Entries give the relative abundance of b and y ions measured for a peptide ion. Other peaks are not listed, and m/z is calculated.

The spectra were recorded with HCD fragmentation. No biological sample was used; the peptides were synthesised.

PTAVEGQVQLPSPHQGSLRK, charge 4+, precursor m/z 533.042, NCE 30
147.11 7 y1
199.11 3 b2
270.14 4 b3
369.21 9 b4
369.54 9 y10^3+
413.24 6 y7^2+
461.76 32 y8^2+
498.26 13 b5
553.81 100 y10^2+
555.28 5 b6
560.35 3 y5
610.35 32 y11^2+
674.38 13 y12^2+
683.34 46 b7
688.41 5 y6
723.91 7 y13^2+
782.40 7 b8
825.47 2 y7
910.46 6 b9
922.52 4 y8
1009.55 1 y9
1106.61 6 y10

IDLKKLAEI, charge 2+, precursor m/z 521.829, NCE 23
132.10 6 y1
229.12 22 b2
261.14 4 y2
332.18 3 y3
342.20 3 b3
351.23 1 y6^2+
391.76 1 b7^2+
407.77 100 y7^2+
445.27 1 y4
456.28 34 b8^2+
465.29 65 y8^2+
573.36 9 y5
598.39 2 b5
701.46 13 y6
711.48 5 b6
782.51 9 b7
814.54 18 y7
911.56 7 b8
929.57 10 y8

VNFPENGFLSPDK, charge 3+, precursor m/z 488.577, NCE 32
147.11 26 y1
214.12 100 b2
262.14 11 y2
359.19 22 y3
361.19 19 b3
446.22 17 y4
552.27 21 y10^2+
559.31 14 y5
587.28 9 b5
706.38 9 y6
758.35 10 b7

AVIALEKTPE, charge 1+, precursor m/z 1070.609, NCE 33
148.06 2 y1
171.11 16 b2
245.11 26 y2
284.20 74 b3
346.16 7 y3
355.23 100 b4
468.32 25 b5
474.26 8 y4
597.36 14 b6
603.30 2 y5
725.46 3 b7
826.50 49 b8

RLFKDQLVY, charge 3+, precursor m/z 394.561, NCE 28
182.08 54 y1
270.19 8 b2
281.15 3 y2
330.70 18 b5^2+
394.72 100 b6^2+
417.26 43 b3
451.27 10 b7^2+
500.80 3 b8^2+
545.36 12 b4
660.38 7 b5
788.44 3 b6

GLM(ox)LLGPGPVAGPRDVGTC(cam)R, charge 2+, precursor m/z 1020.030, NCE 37
171.11 11 b2
175.12 35 y1
318.15 29 b3
431.23 9 b4
544.77 6 y10^2+
592.29 100 y5
707.31 9 y6
719.86 32 y14^2+
748.38 29 y15^2+
804.92 10 y16^2+
861.46 15 y17^2+
1438.72 7 y14
1447.77 8 b15
1495.74 6 y15

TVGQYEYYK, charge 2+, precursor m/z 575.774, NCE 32
147.11 7 y1
201.12 35 b2
258.14 3 b3
310.18 14 y2
386.20 1 b4
447.21 1 y6^2+
473.24 19 y3
525.25 1 y8^2+
549.27 1 b5
602.28 10 y4
678.31 1 b6
765.35 20 y5
893.40 4 y6
950.43 100 y7
1049.49 2 y8

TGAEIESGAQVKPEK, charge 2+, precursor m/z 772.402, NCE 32
147.11 12 y1
159.08 31 b2
230.11 46 b3
276.16 6 y2
359.16 95 b4
373.21 100 y3
428.75 1 y8^2+
472.24 22 b5
501.30 39 y4
536.79 4 y10^2+
593.33 10 y11^2+
600.37 11 y5
601.28 10 b6
657.85 13 y12^2+
688.31 4 b7
693.37 12 y13^2+
721.88 8 y14^2+
728.43 8 y6
745.34 2 b8
799.47 8 y7
816.37 5 b9
856.49 29 y8
943.52 61 y9
1043.50 10 b11
1072.56 80 y10
1171.60 2 b12
1185.65 35 y11
1268.65 1 b13
1314.69 8 y12
1385.73 1 y13
1397.69 2 b14
1442.75 1 y14

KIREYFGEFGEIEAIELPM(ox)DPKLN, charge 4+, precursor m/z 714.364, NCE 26
133.06 12 y1
246.14 2 y2
415.71 73 y7^2+
471.29 22 y4
472.25 16 y8^2+
533.60 4 b13^3+
557.28 6 b14^3+
585.80 2 b9^2+
586.32 5 y5
594.97 2 b15^3+
678.83 15 b11^2+
708.03 5 b18^3+
733.35 4 y6
735.37 18 b12^2+
799.90 44 b13^2+
830.41 90 y7
835.41 100 b14^2+
870.44 3 b22^3+
891.96 42 b15^2+
909.45 3 y23^3+
943.49 10 y8
956.48 81 b16^2+
1013.02 16 b17^2+
1072.53 6 y9

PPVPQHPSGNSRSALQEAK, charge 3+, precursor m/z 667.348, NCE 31
147.11 25 y1
195.11 8 b2
218.15 35 y2
294.18 35 b3
519.29 8 b5
552.29 7 y10^2+
656.35 11 b6
672.85 36 y13^2+
741.38 13 y14^2+
763.40 11 b15^2+
827.43 14 b16^2+
853.93 100 y16^2+
891.95 64 b17^2+
903.47 12 y17^2+
927.47 26 b18^2+
951.99 11 y18^2+
1344.69 11 y13

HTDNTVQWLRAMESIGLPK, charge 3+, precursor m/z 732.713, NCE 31
147.11 16 y1
239.11 20 b2
244.17 100 y2
354.14 3 b3
357.25 3 y3
414.27 6 y4
569.23 2 b5
626.32 2 b10^2+
791.88 9 b13^2+
796.36 2 b7
835.39 19 b14^2+
891.93 4 b15^2+
920.44 38 b16^2+
976.99 14 b17^2+
979.51 16 y17^2+
1030.04 12 y18^2+

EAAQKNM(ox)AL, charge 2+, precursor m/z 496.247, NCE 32
132.10 78 y1
201.09 70 b2
203.14 50 y2
272.12 11 b3
350.17 15 y3
464.22 12 y4
592.31 100 y5
720.37 40 y6
791.41 64 y7